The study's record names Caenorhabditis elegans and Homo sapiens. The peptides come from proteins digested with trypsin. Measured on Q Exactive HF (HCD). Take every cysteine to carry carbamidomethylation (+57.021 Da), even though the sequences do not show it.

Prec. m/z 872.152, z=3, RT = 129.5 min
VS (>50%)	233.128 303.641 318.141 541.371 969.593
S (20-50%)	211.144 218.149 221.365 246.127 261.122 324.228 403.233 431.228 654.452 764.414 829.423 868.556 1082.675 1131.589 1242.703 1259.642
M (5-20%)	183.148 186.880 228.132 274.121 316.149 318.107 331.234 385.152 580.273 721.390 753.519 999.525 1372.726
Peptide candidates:
1. PYGLPVHGGPGVQLCITDVLPILAK	very high
Mods: only the fixed ones | Calculated monoisotopic mass: 2613.4353 Da | Cleavages seen: 15 of 24 | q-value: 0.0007 | Organism: Homo sapiens | Neutral mass: 2613.434 Da | Order not shown by the fragments: P1-Y2, P5-H7, G8-V12, P21-I22, A24-K25
Fragment matches:
  183.148 LP-CO internal
  211.144 LP internal
  218.149 y2
  228.132 VQ internal
  233.128 a2
  246.127 LC-CO internal
  261.122 b2
  274.121 LC internal
  316.149 TDV internal
  318.141 b3
  324.228 LPI internal
  331.234 y3
  403.233 a4
  431.228 b4
  541.371 y5
  654.452 y6
  753.519 y7
  764.414 b7
  868.556 y8
  969.593 y9
  1082.675 y10
  1131.589 b12
  1242.703 y11
  1259.642 b13
  1372.726 b14